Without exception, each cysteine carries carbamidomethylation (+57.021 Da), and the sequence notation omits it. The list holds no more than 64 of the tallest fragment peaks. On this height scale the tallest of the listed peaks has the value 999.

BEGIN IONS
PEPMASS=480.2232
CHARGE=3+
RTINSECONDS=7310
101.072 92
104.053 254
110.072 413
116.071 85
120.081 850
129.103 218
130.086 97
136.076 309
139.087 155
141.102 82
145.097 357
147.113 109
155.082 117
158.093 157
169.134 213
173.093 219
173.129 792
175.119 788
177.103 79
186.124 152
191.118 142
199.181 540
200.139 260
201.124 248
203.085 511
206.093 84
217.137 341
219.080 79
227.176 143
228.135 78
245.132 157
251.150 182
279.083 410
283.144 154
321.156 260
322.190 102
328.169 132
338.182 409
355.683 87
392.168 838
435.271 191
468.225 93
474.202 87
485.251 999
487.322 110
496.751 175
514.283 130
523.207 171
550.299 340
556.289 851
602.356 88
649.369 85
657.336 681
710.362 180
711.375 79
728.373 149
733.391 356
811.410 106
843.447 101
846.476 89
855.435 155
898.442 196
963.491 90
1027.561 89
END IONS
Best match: M[Oxidation]MLMSTATAFYR
Match probability: 0.75
Lower-ranked matches: MM[Oxidation]LMSTATAFYR (0.25)
Source protein: Microsomal glutathione S-transferase 1 (MGST1, P10620)
Peak annotations (top candidate):
  485.251 y3
  556.289 y4
  120.081 Imm-F
  392.168 b3
  175.119 y1
  657.336 y5
  279.083 b2
  338.182 y2
  145.097 int TA-CO
  217.137 int ML-CO
  136.076 Imm-Y
  321.156 y2-NH3
  104.053 Imm-M
  173.093 int TA
  898.442 y8-H2O
  710.362 y6-H2O
  523.207 b4
  158.093 y1-NH3
  245.132 int ML
  728.373 y6
  328.169 b3-CH4SO
  155.082 int TA-H2O
  811.410 y7-H2O
  468.225 y3-NH3
  355.683 y6-H2O++
  219.080 int MS

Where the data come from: organism=Homo sapiens. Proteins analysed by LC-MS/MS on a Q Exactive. Recorded for this sample: method: Q Exactive, LC-MS/MS. Digestion protease: trypsin. Fragmentation technique: HCD.